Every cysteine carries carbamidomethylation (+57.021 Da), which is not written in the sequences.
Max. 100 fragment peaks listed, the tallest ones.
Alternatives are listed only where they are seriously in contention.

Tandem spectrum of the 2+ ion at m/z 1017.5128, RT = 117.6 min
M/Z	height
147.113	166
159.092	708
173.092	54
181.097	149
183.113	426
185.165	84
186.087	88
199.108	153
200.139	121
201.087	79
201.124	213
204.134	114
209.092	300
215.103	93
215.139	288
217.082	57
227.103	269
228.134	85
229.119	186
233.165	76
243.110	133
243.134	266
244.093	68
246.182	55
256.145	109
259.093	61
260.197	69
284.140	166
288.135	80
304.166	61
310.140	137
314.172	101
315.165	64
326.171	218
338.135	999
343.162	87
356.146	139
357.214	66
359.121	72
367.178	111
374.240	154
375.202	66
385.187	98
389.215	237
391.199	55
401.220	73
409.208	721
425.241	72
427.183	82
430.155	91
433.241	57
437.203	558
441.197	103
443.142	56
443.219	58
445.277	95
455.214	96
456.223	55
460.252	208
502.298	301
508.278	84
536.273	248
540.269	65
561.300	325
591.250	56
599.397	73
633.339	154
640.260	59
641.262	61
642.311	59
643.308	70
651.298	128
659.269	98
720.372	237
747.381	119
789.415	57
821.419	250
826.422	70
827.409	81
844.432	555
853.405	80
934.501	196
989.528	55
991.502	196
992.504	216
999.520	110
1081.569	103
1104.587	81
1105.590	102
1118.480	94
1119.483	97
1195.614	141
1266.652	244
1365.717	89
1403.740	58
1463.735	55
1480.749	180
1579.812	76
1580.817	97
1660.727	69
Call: EPEVVDVANFLTSMGANIK
Certainty: 0.99
Modified residues: none | Molecular formula: C89H144N22O30S | Theoretical neutral mass: 2033.0139 Da | Error: -1.4 ppm | Explained intensity: 41% | Bonds covered: 17 of 18 | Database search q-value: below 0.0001 | Species: Staphylococcus aureus | Observed mass: 2033.011 Da
Annotated peaks:
147.113 y1 +K
260.197 y2 +I
374.240 y3 +N
445.277 y4 +A
502.298 y5 +G
633.339 y6 +M
720.372 y7 +S
821.419 y8 +T
934.501 y9 +L
1081.569 y10 +F
1195.614 y11 +N
1266.652 y12 +A
1365.717 y13 +V
1480.749 y14 +D
1579.812 y15 +V
227.103 b2 +EP
356.146 b3 +E
455.214 b4 +V
357.214 y3-17
209.092 b2-18
338.135 b3-18
437.203 b4-18
536.273 b5-18
651.298 b6-18
199.108 a2
243.110 GAN internal
314.172 VVD internal
326.171 PEV internal
375.202 NFL internal
425.241 PEVV internal
540.269 PEVVD internal
1580.817 y15 M+1
Likely interfering peptide: IEESDMYLHPDLDTWVIFPWTAGQGK, 3+, precursor 1016.82. Ions: y2 204.134, b2 243.134, y4 389.215, y5 460.252, y6 561.300, y7 747.381, y8 844.432, y9 991.502, y10 1104.587, b9 1118.480

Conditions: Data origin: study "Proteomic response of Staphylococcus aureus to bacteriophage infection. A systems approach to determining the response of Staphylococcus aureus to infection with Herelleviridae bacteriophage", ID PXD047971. The sample is from Staphylococcus aureus. Sample conditions: strain: SA191REV (sequence type 239); material: cells; medium: LB. Proteins were digested with trypsin. MS/MS acquired on Q Exactive HF.